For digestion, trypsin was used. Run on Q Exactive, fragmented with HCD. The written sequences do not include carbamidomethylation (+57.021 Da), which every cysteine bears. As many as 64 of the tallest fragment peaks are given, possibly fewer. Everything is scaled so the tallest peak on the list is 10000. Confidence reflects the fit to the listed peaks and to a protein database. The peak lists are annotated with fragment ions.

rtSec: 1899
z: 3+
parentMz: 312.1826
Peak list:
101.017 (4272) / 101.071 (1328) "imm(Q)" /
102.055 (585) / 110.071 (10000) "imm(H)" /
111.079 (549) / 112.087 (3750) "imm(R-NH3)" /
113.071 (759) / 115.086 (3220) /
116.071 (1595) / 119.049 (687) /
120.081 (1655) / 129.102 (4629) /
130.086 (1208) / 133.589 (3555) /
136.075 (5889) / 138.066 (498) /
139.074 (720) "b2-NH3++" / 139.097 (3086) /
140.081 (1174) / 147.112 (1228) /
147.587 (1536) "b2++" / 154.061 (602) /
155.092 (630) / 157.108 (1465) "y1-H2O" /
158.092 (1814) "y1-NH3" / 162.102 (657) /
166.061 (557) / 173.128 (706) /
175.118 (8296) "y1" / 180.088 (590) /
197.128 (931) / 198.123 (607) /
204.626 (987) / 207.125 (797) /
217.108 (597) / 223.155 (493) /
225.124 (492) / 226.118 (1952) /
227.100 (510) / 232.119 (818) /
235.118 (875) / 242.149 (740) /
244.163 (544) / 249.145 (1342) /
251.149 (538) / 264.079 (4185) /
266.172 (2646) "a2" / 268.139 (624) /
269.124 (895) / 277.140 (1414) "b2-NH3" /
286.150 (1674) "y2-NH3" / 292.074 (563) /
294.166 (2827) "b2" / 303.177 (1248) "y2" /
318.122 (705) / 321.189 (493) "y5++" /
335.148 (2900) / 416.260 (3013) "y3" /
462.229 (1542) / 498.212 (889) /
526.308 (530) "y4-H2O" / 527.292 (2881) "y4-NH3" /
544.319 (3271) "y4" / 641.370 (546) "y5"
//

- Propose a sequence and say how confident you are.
  1. RHPQLQR	99%